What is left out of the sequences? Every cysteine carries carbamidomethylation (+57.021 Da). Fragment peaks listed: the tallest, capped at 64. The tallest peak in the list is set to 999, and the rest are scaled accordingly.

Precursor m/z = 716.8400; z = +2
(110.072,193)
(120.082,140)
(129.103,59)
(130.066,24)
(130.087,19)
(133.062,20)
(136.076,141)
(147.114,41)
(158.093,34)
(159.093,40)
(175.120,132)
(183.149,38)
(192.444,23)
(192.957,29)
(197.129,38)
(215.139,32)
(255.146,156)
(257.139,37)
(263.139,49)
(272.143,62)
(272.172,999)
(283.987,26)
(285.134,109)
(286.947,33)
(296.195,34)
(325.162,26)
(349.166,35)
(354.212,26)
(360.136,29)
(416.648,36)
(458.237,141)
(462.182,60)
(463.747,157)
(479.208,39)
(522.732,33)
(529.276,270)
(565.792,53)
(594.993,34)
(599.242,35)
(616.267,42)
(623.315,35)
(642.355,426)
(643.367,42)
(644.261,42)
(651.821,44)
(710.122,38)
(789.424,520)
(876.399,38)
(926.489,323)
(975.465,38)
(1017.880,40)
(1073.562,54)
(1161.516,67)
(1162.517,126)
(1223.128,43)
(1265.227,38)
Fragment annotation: y1 at 175.120 | y2 at 272.172 | y4 at 458.237 | y5 at 529.276 | y6 at 642.355 | y7 at 789.424 | y8 at 926.489 | y8++ at 463.747 | y9 at 1073.562 | y10++ at 565.792 | b4 at 360.136 | b6 at 644.261 | b9 at 975.465 | b11 at 1161.516 | y1-NH3 at 158.093 | y2-NH3 at 255.146 | a6 at 616.267 | int. FH-CO at 257.139 | int. FH at 285.134 | H immonium at 110.072 | F immonium at 120.082
Proposed peptide: MGNGFHFLAGEPR (0.99)
Neutral mass: 1431.665 Da; Residues the ladder does not order: M1-N3, G10-E11

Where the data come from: Sample species: Homo sapiens. Fragmentation technique: HCD.